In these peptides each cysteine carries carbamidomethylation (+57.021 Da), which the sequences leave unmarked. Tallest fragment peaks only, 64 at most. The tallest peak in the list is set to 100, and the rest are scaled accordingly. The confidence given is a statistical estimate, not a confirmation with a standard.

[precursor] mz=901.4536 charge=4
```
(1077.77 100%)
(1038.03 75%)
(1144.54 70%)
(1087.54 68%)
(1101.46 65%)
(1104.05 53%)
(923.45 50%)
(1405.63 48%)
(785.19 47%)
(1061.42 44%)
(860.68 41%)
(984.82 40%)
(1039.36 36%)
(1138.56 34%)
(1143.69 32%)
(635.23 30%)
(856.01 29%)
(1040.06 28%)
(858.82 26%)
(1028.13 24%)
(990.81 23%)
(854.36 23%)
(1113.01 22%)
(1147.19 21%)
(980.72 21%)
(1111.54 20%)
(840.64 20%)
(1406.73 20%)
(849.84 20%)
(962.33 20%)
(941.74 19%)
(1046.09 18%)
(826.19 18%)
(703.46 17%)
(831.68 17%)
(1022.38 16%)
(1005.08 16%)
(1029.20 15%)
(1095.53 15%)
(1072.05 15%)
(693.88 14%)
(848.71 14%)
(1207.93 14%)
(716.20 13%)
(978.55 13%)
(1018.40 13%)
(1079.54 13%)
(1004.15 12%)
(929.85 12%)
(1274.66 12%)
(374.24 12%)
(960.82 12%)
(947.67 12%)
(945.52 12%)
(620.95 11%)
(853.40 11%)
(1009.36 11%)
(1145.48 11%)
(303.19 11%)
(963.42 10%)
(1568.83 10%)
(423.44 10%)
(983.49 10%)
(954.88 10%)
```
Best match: [Acetyl]-MEANFQQAVKKLVNDFEYPTESLREAVKEF (very strong, 99%)
PTMs: acetylation on the N-terminus; Chemical formula: C162H248N40O51S; Calculated mass: 3601.7763 Da; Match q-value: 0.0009; Protein: Hexokinase-2 (hxk2, P50521); Location: 1-30; Species: Schizosaccharomyces pombe; Precursor neutral mass: 3601.785 Da; Order not fixed by the main ion series: M1-E2, Q7-A8, V13-N14, F16-E17, P19-A26, V27-F30
Annotated peaks: 1405.63 (y12) | 703.46 (y12++) | 1568.83 (y13) | 785.19 (y13++) | 923.45 (y15++) | 980.72 (y16++) | 1143.69 (y19++) | 947.67 (y24+++) | 1039.36 (y26+++) | 303.19 (b2) | 374.24 (b3) | 635.23 (b5) | 962.33 (b8) | 1061.42 (b9) | 716.20 (b12++) | 1018.40 (b17++) | 1028.13 (b26+++) | 963.42 (b8 13C) | 1406.73 (y12 13C)

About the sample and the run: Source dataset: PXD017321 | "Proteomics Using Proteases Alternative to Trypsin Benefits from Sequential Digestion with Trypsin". Taxonomy: Schizosaccharomyces pombe OY26. Conditions of this sample: strain: oy26; material: whole cell lysate; extract: in-gel digest with AspN. Proteins were proteolysed with Asp-N. Spectra were acquired by CID fragmentation; the instrument was LTQ Orbitrap Elite. Fragment tolerance: 0.5 m/z.